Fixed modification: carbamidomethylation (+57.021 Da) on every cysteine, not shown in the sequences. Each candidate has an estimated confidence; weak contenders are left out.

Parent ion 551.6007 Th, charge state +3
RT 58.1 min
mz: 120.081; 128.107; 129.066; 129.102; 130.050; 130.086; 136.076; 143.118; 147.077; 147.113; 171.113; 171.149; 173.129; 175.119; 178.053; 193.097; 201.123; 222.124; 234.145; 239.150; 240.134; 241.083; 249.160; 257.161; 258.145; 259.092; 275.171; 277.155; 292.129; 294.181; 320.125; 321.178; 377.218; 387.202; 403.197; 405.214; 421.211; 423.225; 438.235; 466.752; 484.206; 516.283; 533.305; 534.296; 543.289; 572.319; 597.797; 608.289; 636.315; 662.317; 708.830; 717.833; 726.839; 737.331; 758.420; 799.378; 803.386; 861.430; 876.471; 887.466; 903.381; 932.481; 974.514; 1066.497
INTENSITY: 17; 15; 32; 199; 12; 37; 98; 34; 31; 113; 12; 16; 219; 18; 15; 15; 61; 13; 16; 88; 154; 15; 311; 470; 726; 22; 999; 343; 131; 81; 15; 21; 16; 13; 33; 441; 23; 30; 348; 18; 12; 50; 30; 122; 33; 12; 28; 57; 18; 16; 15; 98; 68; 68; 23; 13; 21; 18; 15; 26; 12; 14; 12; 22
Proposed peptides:
1) SIEEKDTLEGTESSK | probable, 90%
Modifications: none | Calculated mass: 1651.7788 Da | Error: +0.9 ppm
Fragment annotation:
y(1)-H2O	129.102
y(1)-NH3	130.086
y(1)	147.113
a(2)	173.129
b(2)	201.123
y(2)	234.145
y(3)	321.178
y(11)(2+)	597.797
y(6)	608.289
y(12)(2+)	662.317
y(13)-H2O(2+)	717.833
y(13)(2+)	726.839
y(7)	737.331
b(7)	803.386
y(10)	1066.497

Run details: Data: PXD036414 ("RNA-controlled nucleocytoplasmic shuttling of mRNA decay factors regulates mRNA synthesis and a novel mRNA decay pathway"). The sample was sourced from Saccharomyces cerevisiae. The study asks how nucleocytoplasmic shuttling of the yeast mRNA decay factor Xrn1, imported by the karyopherin Kap120 through two nuclear localization sequences, controls mRNA synthesis and decay. Proteomics runs profile the interactome of FLAG-tagged Xrn1 purified from yeast. Experimental condition: treatment: anti-FLAG pull-down (bait Xrn1-FLAG); extract: SDS-PAGE in-gel tryptic digest. Digestion was done with trypsin. Spectra were recorded on Q Exactive using HCD fragmentation.